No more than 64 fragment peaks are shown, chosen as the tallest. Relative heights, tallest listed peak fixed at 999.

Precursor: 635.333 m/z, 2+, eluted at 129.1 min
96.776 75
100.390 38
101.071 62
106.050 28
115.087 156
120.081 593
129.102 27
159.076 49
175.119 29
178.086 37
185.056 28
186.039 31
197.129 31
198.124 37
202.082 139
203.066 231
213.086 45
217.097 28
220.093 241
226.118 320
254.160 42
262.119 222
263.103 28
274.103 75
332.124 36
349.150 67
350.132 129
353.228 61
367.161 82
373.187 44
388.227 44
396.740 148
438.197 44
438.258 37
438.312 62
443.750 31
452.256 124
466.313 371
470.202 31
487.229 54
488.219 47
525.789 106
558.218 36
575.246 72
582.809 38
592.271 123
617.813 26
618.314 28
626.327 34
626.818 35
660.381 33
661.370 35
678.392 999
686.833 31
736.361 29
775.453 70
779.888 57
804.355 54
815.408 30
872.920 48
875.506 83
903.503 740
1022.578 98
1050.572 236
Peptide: RPVLPDPQFNS
Probability: 99%
Formula: C57H88N16O17 | Matched intensity: 81% | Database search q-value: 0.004 | Stretches of unproven order: R1-P2, P5-D6
Peaks accounted for:
  101.071 immonium Q
  106.050 y1
  120.081 immonium F
  197.129 int PV
  198.124 int PQ-CO
  202.082 y2-H2O
  203.066 y2-NH3
  213.086 int PD
  220.093 y2
  226.118 int PQ
  254.160 b2
  262.119 int FN
  349.150 y3-H2O
  350.132 y3-NH3
  353.228 b3
  367.161 y3
  373.187 int PQF
  388.227 b7(2+)
  438.197 int PDPQ
  452.256 b8(2+)
  466.313 b4
  487.229 int PQFN
  525.789 b9(2+)
  575.246 y5-NH3
  582.809 b10(2+)
  592.271 y5
  626.327 precursor-H2O(2+)
  626.818 precursor-NH3(2+)
  660.381 b6-H2O
  661.370 b6-NH3
  678.392 b6
  804.355 y7
  875.506 a8
  903.503 b8
  1022.578 a9
  1050.572 b9

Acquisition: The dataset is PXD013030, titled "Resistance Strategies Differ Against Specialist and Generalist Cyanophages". Cleaved with trypsin. The instrument was Q Exactive, and the fragmentation method was HCD.